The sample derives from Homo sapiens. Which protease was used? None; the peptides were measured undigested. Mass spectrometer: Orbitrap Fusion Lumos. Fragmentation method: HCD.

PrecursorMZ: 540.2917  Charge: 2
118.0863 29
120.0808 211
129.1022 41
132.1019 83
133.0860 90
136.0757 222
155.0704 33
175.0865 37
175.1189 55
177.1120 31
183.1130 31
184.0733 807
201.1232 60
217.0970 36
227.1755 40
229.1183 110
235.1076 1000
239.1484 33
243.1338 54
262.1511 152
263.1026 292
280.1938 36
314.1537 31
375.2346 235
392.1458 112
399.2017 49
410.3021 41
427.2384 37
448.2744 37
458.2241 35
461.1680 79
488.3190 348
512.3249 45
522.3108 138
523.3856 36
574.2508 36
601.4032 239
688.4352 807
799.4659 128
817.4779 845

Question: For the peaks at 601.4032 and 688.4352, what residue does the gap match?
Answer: Here the gap is 87.0320, a match for serine (S) with its residue mass of 87.0320.

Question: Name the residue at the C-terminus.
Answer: The residue is arginine (R).

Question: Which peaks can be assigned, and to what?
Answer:
y1: 175.12
y2: 262.15
y3: 375.23
y4: 488.32
y5: 601.40
y6: 688.44
y7: 817.48
b2: 263.10
b3: 392.15
y7-H2O: 799.47
b4-H2O: 461.17
b5-H2O: 574.25
a2: 235.11
internal SL-H2O: 183.11
internal SL: 201.12
internal LL: 227.18
imm F: 120.08

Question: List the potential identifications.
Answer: DFESLLLSR (99%)

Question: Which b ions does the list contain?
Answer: b2 and b3.